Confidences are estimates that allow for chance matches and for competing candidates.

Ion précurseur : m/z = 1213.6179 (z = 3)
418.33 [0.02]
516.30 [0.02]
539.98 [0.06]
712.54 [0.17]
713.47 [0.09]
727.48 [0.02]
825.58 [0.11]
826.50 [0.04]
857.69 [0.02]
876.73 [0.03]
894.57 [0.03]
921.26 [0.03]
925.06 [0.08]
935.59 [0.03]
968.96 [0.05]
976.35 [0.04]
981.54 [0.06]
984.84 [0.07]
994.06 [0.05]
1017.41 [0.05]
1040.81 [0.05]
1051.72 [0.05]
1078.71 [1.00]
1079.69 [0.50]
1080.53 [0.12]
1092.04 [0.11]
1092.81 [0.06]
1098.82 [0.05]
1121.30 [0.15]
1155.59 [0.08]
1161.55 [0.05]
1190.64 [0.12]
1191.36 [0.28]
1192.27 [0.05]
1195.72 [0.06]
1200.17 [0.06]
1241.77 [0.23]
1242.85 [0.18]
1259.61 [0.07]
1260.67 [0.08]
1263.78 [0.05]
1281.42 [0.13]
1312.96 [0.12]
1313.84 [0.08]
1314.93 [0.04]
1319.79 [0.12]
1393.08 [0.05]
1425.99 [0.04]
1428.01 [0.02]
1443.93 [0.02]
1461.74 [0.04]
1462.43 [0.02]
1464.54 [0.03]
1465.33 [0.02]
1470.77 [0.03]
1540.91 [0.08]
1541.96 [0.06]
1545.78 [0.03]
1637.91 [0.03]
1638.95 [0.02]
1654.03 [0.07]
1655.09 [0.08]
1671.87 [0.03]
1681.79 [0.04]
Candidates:
* MFSPSPAHFGAEPNSNTNVIDLAYPGVLPVVNKR [0.99]
Calculated monoisotopic mass: 3637.8351 Da
Precursor error: -0.9 ppm
Explained intensity: 65%
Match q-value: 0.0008
From protein: Aspartyl/glutamyl-tRNA(Asn/Gln) amidotransferase subunit B (gatB, A6QIC7)
Residues: 21-54
Species: Staphylococcus aureus
Fragment assignments: y4+ (516.30); y10++ (539.98); y6+ (712.54); y6+ isotope (713.47); y7+ (825.58); y7+ isotope (826.50); y17-H2O++ (925.06); y9+ (981.54); y10+ (1078.71); y10+ isotope (1079.69); y31+++ (1092.04); y32+++ (1121.30); y22++ or b23-H2O++ (1190.64); y11+ (1241.77); y11+ isotope (1242.85); b12+ (1259.61); b24++ (1281.42); y12+ (1312.96); y12+ isotope (1313.84); y13+ (1425.99); b14+ (1470.77); y14+ (1540.91); y14+ isotope (1541.96); y15+ (1654.03); y15+ isotope (1655.09)

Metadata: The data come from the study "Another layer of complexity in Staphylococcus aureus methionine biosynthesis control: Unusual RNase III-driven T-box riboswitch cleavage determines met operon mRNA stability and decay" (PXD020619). Sample origin: Staphylococcus aureus subsp. aureus str. Newman. Sample conditions: strain: Newman; material: cells; medium: chemically defined medium without methionine; treatment: methionine addition after methionine deprivation; dose: 10 mM methionine. The peptides result from digestion with trypsin. Low-resolution MS/MS; allow 0.5 m/z on fragment masses.